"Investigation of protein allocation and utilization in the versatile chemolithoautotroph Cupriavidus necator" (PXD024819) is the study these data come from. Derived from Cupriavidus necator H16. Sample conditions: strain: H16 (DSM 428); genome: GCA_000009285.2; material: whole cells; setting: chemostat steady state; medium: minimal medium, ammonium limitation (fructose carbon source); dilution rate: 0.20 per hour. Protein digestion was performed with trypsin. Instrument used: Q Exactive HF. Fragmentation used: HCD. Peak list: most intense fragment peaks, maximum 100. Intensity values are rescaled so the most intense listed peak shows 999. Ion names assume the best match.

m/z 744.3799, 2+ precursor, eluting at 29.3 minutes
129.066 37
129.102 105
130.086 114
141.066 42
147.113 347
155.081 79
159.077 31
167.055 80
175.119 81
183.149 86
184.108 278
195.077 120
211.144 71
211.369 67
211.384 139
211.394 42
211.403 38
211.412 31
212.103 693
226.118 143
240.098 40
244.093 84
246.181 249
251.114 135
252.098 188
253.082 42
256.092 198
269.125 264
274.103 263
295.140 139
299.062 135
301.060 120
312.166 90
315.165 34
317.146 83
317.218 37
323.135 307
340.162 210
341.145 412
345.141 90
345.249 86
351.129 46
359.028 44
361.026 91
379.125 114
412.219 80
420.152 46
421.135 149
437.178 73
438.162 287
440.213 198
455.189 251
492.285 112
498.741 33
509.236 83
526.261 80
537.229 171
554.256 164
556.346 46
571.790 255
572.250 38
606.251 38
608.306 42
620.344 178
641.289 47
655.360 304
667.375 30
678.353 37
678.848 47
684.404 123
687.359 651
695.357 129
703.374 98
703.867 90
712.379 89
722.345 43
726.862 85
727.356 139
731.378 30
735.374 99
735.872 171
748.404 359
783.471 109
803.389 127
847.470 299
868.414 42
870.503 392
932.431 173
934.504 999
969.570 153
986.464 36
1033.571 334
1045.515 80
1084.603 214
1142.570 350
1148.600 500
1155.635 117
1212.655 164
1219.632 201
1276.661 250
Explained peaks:
129.066 internal GA
129.102 y1-H2O
130.086 y1-NH3
147.113 y1
155.081 internal PG
184.108 a2
195.077 b2-NH3
212.103 b2
226.118 internal PGA
244.093 internal GAD
246.181 y2
251.114 b3-H2O
252.098 b3-NH3
269.125 b3
312.166 a4
315.165 internal SVQ
323.135 b4-NH3
340.162 b4
341.145 internal PGAD
345.249 y3
437.178 b5-H2O
438.162 b5-NH3
440.213 internal PGADV
455.189 b5
492.285 y4
526.261 a6
537.229 b6-NH3
554.256 b6
556.346 y5-CH4SO
620.344 y5
641.289 b7
655.360 y13-CH4SO^2+
678.353 y13-H2O^2+
678.848 y13-NH3^2+
684.404 y6-CH4SO
687.359 y13^2+
712.379 prec-CH4SO^2+
722.345 b8-H2O
731.378 y6-NH3
735.374 prec-H2O^2+
735.872 prec-NH3^2+
748.404 y6
783.471 y7-CH4SO
847.470 y7
868.414 b9
870.503 y8-CH4SO
934.504 y8
969.570 y9-CH4SO
1033.571 y9
1084.603 y10-CH4SO
1148.600 y10
1155.635 y11-CH4SO
1212.655 y12-CH4SO
1219.632 y11
1276.661 y12
Top hit: NPGADVSVQQM[+15.9949]VVK (prob. 99%)
Elemental formula: C62H106N18O22S; Theoretical neutral mass: 1486.7450 Da; Precursor mass error: +0.2 ppm; Matched intensity: 73%; Cleavages seen: 13 of 13; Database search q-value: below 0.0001; Protein's organism: Cupriavidus necator; Precursor neutral mass: 1486.745 Da; Stretches of unproven order: none